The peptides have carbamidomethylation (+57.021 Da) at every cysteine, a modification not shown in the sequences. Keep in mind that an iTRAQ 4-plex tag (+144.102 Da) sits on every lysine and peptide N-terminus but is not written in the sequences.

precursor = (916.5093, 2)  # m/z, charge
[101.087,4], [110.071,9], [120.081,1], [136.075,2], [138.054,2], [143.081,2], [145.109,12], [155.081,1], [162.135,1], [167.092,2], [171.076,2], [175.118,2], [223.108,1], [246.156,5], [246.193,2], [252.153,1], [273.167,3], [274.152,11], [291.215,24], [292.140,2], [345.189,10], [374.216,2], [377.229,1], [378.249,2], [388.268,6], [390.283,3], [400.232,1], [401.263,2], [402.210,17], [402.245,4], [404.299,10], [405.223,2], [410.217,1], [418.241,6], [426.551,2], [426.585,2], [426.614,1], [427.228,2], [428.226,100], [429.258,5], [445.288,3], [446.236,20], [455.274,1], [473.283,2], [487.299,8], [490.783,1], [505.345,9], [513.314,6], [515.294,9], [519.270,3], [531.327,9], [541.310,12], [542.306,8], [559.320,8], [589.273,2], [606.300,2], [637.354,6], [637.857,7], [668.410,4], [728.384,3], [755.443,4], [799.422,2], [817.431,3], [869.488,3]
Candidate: EATIPGHLNSYTIK, probability 0.99
Formula: C77[13C]6H134N20[15N]2O24; Matched intensity: 69%; Bond coverage: 10 of 13; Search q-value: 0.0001; From protein: Fibronectin (FN1, P02751); Residues: 656-669; Precursor neutral mass: 1831.004 Da; Order not fixed by the main ion series: P5-L8
Peaks accounted for:
m/z 110.071: immonium H
m/z 136.075: immonium Y
m/z 145.109: tag ion
m/z 155.081: PG internal
m/z 246.156: a1
m/z 274.152: b1
m/z 291.215: y1
m/z 292.140: PGH internal
m/z 345.189: b2
m/z 404.299: y2
m/z 405.223: IPGH internal
m/z 418.241: a3
m/z 428.226: b3-H2O
m/z 446.236: b3
m/z 505.345: y3
m/z 519.270: PGHLN internal
m/z 531.327: a4
m/z 541.310: b4-H2O
m/z 559.320: b4
m/z 606.300: PGHLNS internal
m/z 637.354: y10++
m/z 637.857: y10++ 13C
m/z 668.410: y4
m/z 755.443: y5
m/z 869.488: y6

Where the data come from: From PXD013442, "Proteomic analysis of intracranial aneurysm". Organism(s): Homo sapiens. Protease used: trypsin. Spectra were acquired by HCD fragmentation; the instrument was LTQ Orbitrap.